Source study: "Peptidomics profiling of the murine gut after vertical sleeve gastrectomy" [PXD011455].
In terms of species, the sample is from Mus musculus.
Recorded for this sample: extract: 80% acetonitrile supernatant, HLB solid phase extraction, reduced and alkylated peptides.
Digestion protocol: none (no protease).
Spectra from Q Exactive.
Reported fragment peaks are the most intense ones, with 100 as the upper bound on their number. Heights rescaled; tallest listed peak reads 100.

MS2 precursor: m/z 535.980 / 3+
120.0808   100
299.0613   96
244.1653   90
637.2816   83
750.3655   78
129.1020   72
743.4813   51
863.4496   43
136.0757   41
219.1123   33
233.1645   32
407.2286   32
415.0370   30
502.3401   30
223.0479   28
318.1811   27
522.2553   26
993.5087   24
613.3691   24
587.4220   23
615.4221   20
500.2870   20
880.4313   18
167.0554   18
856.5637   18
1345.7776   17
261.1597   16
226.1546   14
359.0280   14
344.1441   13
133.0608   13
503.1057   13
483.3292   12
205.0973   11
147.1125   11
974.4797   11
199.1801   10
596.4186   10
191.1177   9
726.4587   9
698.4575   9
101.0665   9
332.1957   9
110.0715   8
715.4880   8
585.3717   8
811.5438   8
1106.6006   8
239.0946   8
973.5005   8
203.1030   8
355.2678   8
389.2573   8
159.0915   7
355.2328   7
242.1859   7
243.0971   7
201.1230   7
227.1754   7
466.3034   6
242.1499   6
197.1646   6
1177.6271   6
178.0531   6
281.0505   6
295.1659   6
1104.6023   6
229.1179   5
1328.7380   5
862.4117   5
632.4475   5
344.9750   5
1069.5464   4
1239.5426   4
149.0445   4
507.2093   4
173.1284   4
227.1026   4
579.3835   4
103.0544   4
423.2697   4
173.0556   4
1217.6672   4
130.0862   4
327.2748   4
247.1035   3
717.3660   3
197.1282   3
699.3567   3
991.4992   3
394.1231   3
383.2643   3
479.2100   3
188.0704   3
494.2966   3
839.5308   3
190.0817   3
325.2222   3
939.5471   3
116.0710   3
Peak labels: 147.1125 is y1 +K, 244.1653 is y2 +P, 407.2286 is y3 +Y, 522.2553 is y4 +D, 637.2816 is y5 +D, 750.3655 is y6 +L, 863.4496 is y7 +L, 991.4992 is y8 +Q, 1104.6023 is y9 +I, 1217.6672 is y10 +I, 1345.7776 is y11 +K, 261.1597 is b2 +FL, 389.2573 is b3 +K, 502.3401 is b4 +I, 615.4221 is b5 +I, 743.4813 is b6 +Q, 856.5637 is b7 +L, 129.1020 is y1-H2O, 130.0862 is y1-NH3, 226.1546 is y2-H2O, 973.5005 is y8-H2O, 974.4797 is y8-NH3, 1328.7380 is y11-NH3, 726.4587 is b6-NH3, 839.5308 is b7-NH3, 233.1645 is a2, 715.4880 is a6, 199.1801 is internal-II-CO, 201.1230 is internal-LD-CO, 227.1754 is internal-II, 229.1179 is internal-LD, 242.1499 is internal-IQ, 242.1859 is internal-LK, 344.1441 is internal-LDD, 355.2328 is internal-IIQ, 355.2678 is internal-LKI, 394.1231 is internal-DDY, 483.3292 is internal-KIIQ, 507.2093 is internal-LDDY, 120.0808 is imm(F), 136.0757 is imm(Y)
Leading candidate: FLKIIQLLDDYPK, probability 99%
PTMs: none | Formula: C78H124N16O20 | Monoisotopic mass: 1604.9178 Da | Share of listed intensity explained: 60% | Cleavages seen: 11 of 12 | From protein: Large ribosomal subunit protein uL10 (Rplp0, P14869) | Protein positions: 14-26 | Order not fixed by the main ion series: F1-L2